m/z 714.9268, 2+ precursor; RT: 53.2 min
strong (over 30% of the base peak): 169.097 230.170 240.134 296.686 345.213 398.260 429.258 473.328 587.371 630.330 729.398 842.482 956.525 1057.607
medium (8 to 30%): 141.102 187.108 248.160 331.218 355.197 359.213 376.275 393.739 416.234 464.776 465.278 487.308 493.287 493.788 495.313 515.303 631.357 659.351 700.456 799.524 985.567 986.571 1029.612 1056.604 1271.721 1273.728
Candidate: (+229.16)-EGVDVINPK(+229.16) [secure]
Modified residues: a TMT 6/10/11-plex tag on the N-terminus and a TMT 6/10/11-plex tag on K9
Elemental formula: C58[13C]8H111N13[15N]2O19
Calculated mass: 1427.8390 Da
Mass error: +0.1 ppm
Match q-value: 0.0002
Protein match: Queuosine 5'-phosphate N-glycosylase/hydrolase (Dmel\CG9752, Q9W2I2)
Protein positions: 112-120
Taxon: Drosophila melanogaster
Measured neutral mass: 1427.839 Da
Stretches of unproven order: none
Peak assignments: 473.328 y2, 630.330 b4, 230.170 cleaved tag, 729.398 b5, 956.525 b7, 587.371 y3, 842.482 b6, 376.275 y1, 359.213 b1, 799.524 y5, 416.234 b2, 700.456 y4, 487.308 a3, 515.303 b3, 331.218 a1

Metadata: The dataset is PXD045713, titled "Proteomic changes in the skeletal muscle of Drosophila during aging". Sample: Drosophila melanogaster. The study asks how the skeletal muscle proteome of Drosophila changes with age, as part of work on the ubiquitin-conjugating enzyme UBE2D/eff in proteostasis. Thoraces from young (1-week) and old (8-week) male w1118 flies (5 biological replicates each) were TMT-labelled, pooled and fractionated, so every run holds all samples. Conditions of this sample: run type: fraction series; strain: w1118; material: thorax (skeletal muscle), male; mixed conditions: age 1 week and 8 weeks; fraction: 10. Enzyme used for proteolysis: trypsin. Instrument used: Orbitrap Fusion. Fragmentation used: HCD.